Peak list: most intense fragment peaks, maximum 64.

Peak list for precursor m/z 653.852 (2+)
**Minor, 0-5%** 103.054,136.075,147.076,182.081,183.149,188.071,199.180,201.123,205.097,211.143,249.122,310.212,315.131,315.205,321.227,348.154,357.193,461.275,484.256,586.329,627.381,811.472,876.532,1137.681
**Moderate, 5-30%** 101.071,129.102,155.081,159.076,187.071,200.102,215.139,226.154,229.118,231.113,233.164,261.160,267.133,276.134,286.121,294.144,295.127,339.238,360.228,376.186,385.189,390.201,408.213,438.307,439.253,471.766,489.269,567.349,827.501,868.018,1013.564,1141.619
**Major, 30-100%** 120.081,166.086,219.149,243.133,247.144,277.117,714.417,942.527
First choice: KPIVEFIDAQF, almost certain
Mods: none
Calculated monoisotopic mass: 1305.6969 Da
Intensity explained: 58%
Bonds covered: 9 of 10
Neutral mass: 1305.689 Da
Order not fixed by the main ion series: K1-P2
Identified fragments: 101.071 [immonium Q], 120.081 [immonium F], 159.076 [internal-DA-CO], 166.086 [y1], 183.149 [internal-PI-CO], 187.071 [internal-DA], 200.102 [internal-AQ], 201.123 [internal-VE-CO], 211.143 [internal-PI], 226.154 [b2], 229.118 [internal-VE], 233.164 [internal-FI-CO], 261.160 [internal-FI], 276.134 [y2-H2O], 277.117 [y2-NH3], 294.144 [y2], 310.212 [internal-PIV], 315.131 [internal-DAQ], 321.227 [b3-H2O], 339.238 [b3], 348.154 [y3-NH3], 376.186 [internal-VEF], 390.201 [internal-EFI], 438.307 [b4], 439.253 [internal-PIVE], 471.766 [b8 2+], 489.269 [internal-IVEF], 567.349 [b5], 714.417 [b6], 827.501 [b7], 942.527 [b8], 1013.564 [b9], 1141.619 [b10]

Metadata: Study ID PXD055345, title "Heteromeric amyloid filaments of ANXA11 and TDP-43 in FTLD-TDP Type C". This one is from Homo sapiens. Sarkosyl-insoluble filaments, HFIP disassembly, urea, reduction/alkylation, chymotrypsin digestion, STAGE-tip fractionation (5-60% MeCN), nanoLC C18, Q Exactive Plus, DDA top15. The protease used was chymotrypsin. Acquisition: HCD on Q Exactive Plus.